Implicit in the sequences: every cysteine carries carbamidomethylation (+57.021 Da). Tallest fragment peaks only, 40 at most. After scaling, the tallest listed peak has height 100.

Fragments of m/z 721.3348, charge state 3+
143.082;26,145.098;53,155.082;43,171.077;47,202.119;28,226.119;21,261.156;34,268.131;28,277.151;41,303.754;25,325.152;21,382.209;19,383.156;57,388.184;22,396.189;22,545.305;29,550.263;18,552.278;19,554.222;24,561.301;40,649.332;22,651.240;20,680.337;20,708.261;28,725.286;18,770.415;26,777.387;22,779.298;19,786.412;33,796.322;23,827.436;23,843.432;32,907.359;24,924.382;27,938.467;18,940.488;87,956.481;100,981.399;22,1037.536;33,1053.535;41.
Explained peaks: y10 (956.481), internal P(+15.99)GPD (383.156), y11 (1053.535), y3 (261.156), y8 (786.412), y9 (843.432), y6 (545.305), internal P(+15.99)GP (268.131), b11 (924.382), b11-NH3 (907.359), internal P(+15.99)GPDGN (554.222), b9 (796.322), b5 (396.189), internal GPP(+15.99)G (325.152), b9-NH3 (779.298)
Candidate peptides:
* GAP(+15.99)GPDGNNGAQGPP(+15.99)GP(+15.99)QGVQGGK - less likely
* GAP(+15.99)GPDGNNGAQGP(+15.99)P(+15.99)GPQGVQGGK - less likely
The fragments leave the site open.
Neutral mass: 2160.983 Da

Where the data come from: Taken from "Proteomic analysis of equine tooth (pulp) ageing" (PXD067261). The sample was taken from Equus caballus. Protease: trypsin. Spectra were acquired on Q Exactive HF.